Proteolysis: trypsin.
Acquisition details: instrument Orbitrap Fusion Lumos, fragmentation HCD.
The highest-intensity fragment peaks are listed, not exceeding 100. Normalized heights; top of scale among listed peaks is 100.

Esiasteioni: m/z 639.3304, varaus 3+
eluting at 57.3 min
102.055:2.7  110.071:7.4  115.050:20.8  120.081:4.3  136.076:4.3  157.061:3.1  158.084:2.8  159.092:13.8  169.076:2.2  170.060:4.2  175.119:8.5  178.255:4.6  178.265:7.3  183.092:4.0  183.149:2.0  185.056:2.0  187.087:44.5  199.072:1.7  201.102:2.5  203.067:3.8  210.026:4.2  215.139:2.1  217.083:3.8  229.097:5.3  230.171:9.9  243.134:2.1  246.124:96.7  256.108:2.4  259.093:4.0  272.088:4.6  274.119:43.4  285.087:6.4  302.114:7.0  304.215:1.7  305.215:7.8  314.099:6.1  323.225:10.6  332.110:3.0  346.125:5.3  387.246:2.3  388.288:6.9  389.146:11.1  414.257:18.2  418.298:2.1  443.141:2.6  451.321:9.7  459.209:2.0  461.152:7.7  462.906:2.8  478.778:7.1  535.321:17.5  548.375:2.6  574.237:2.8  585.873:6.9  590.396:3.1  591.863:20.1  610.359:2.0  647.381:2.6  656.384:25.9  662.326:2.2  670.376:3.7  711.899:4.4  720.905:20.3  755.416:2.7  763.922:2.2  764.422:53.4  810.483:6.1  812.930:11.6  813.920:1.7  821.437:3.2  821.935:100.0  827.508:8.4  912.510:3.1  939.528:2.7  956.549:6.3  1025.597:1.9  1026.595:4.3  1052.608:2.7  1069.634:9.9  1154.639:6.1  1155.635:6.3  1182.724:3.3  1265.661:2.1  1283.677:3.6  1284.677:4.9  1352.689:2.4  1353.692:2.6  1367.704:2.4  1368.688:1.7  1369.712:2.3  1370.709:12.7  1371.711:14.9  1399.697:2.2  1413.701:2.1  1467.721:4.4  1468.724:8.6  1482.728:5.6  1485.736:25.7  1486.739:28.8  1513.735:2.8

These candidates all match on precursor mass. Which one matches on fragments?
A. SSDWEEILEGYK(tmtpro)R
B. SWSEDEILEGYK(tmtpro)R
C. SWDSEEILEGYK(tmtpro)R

Choose C, SWDSEEILEGYK(tmtpro)R.

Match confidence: 99%
Ions assigned:
| m/z | ion |
|---|---|
| 175.119 | y_1 |
| 304.215 | y_2^2 |
| 827.508 | y_4 |
| 414.257 | y_4^2 |
| 956.549 | y_5 |
| 478.778 | y_5^2 |
| 1069.634 | y_6 |
| 535.321 | y_6^2 |
| 1182.724 | y_7 |
| 591.863 | y_7^2 |
| 656.384 | y_8^2 |
| 720.905 | y_9^2 |
| 764.422 | y_10^2 |
| 821.935 | y_11^2 |
| 274.119 | b_2 |
| 389.146 | b_3 |
| 590.396 | y_2-NH3 |
| 810.483 | y_4-NH3 |
| 939.528 | y_5-NH3 |
| 1052.608 | y_6-NH3 |
| 647.381 | y_8-H2O^2 |
| 711.899 | y_9-H2O^2 |
| 755.416 | y_10-H2O^2 |
| 812.930 | y_11-H2O^2 |
| 256.108 | b_2-H2O |
| 246.124 | a_2 |
| 185.056 | internal DS-H2O |
| 199.072 | internal SE-H2O |
| 203.067 | internal DS |
| 215.139 | internal EI-CO |
| 217.083 | internal SE |
| 243.134 | internal EI |
| 259.093 | internal EE |
| 302.114 | internal WD |
| 314.099 | internal DSE-H2O |
| 332.110 | internal DSE |
| 346.125 | internal SEE |
| 459.209 | internal SEEI |
| 461.152 | internal DSEE |
| 102.055 | Imm-E |
| 136.076 | Imm-Y |
| 159.092 | Imm-W |
| 305.215 | whole tag |